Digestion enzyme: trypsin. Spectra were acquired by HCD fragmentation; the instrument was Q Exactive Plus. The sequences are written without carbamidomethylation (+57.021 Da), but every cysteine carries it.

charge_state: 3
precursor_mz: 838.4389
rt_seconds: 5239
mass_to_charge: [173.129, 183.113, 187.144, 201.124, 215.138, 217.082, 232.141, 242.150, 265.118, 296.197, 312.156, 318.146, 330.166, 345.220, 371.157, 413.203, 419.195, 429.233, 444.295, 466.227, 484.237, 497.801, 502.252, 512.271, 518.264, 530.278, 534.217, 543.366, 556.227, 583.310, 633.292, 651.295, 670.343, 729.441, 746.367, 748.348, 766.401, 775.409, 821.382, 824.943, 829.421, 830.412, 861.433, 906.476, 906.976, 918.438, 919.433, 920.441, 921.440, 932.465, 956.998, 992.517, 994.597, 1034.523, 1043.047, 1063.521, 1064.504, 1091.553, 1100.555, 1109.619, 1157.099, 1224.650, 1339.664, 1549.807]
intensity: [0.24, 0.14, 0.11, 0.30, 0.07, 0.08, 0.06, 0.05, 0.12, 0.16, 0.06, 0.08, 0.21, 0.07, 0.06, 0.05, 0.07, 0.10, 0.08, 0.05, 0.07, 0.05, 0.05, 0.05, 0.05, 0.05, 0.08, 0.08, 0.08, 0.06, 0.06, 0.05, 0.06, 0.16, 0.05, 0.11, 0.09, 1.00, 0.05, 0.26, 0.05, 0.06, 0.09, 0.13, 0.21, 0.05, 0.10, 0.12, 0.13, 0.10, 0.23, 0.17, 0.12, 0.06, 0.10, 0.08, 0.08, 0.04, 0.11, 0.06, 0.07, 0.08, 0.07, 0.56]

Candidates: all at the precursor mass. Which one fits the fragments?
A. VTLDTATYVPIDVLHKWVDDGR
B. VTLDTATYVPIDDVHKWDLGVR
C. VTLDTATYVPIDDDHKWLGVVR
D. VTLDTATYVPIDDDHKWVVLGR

D = VTLDTATYVPIDDDHKWVVLGR. Match counts for b and y ions: 16 for A, 17 for B, 20 for C and 23 for D.

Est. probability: 0.99
Matched peaks: 173.129: a2; 183.113: b2-H2O; 187.144: int. TL-CO; 201.124: b2; 215.138: int. TL; 217.082: int. DT; 232.141: y2; 265.118: int. TY; 296.197: b3-H2O; 312.156: int. TLD-H2O; 330.166: int. TLD; 345.220: y3; 429.233: b4; 444.295: y4; 497.801: y8^2; 512.271: b5-H2O; 530.278: b5; 543.366: y5; 556.227: int. PIDDD; 583.310: b6-H2O; 670.343: y11^2; 729.441: y6; 766.401: y13-H2O^2; 775.409: y13^2; 824.943: y14^2; 906.476: y15^2; 906.976: y15^2 M+1; 956.998: y16^2; 992.517: y17^2; 994.597: y8; 1034.523: y18-NH3^2; 1043.047: y18^2; 1091.553: y19-H2O^2; 1100.555: y19^2; 1109.619: y9; 1157.099: y20^2; 1224.650: y10; 1339.664: y11; 1549.807: y13